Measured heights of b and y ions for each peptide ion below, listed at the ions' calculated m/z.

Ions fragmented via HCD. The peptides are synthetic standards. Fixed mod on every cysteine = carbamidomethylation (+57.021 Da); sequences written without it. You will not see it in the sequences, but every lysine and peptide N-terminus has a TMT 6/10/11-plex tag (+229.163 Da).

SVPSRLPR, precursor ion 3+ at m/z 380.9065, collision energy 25
136.589	5	y2++
175.119	87	y1
193.132	5	y3++
271.182	12	y4++
272.172	80	y2
314.698	3	y5++
317.202	90	b1
363.224	54	y6++
378.732	100	b5++
385.256	54	y3

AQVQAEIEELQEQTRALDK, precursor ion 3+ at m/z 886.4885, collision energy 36
301.207	39	b1
376.276	100	y1
416.266	2	y5++
429.266	54	b2
466.790	2	y6++
491.303	15	y2
528.334	32	b3
530.819	19	y7++
595.341	4	y8++
604.387	13	y3
656.393	31	b4
659.370	5	y9++
675.424	19	y4
715.912	26	y10++
727.430	18	b5
780.433	18	y11++
831.525	2	y5
844.954	8	y12++
856.473	43	b6
901.497	17	y13++
932.573	2	y6
966.018	12	y14++
969.557	17	b7
992.021	7	b15++
1001.536	24	y15++
1060.631	5	y7
1065.566	25	y16++
1084.081	5	b17++
1098.599	18	b8
1115.100	20	y17++
1141.595	55	b18++
1179.129	17	y18++
1189.674	5	y8
1227.642	19	b9
1317.732	5	y9
1340.726	7	b10
1430.816	4	y10
1468.785	4	b11
1559.859	4	y11
1597.827	4	b12
1688.902	2	y12
1801.986	2	y13
1931.028	1	y14

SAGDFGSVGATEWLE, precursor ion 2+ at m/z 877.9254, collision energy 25
261.145	46	y2
447.224	30	y3
560.288	17	b4
707.356	20	b5
748.351	20	y6
764.378	17	b6
851.410	38	b7
950.478	71	b8
1007.500	23	b9
1078.537	46	b10
1308.627	100	b12

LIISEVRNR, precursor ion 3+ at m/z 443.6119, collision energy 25
175.119	6	y1
272.669	100	y4++
289.162	3	y2
343.254	5	b1
437.249	1	y7++
456.338	17	b2
493.791	3	y8++
520.837	3	b7++
569.422	8	b3
577.858	6	b8++
656.454	4	b4
760.406	1	y6
785.497	30	b5

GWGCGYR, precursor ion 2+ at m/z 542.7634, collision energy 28
175.119	100	y1
287.192	22	b1
338.182	4	y2
395.204	6	y3
473.271	17	b2
530.292	15	b3
612.256	14	y5
690.323	23	b4
747.345	44	b5
798.335	10	y6
910.408	35	b6

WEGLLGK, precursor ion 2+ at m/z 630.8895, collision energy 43
376.276	35	y1
416.250	58	b1
433.297	100	y2
545.292	60	b2
546.381	59	y3
602.314	66	b3
659.465	13	y4
715.398	58	b4
716.487	36	y5
828.482	25	b5
845.529	31	y6
885.503	8	b6

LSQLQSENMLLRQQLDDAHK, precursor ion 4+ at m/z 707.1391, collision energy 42
257.171	51	y2++
292.690	10	y3++
343.254	28	b1
350.203	3	y4++
376.276	100	y1
407.716	1	y5++
430.286	30	b2
464.258	1	y6++
513.335	28	y2
558.345	89	b3
584.372	17	y3
670.368	2	y9++
671.429	31	b4
699.399	10	y4
726.910	4	y10++
783.452	5	y11++
799.488	11	b5
814.426	6	y5
848.972	2	y12++
886.520	4	b6
905.993	3	y13++
927.510	2	y6
1006.562	2	b15++
1015.562	5	b7
1055.568	2	y7
1129.605	2	b8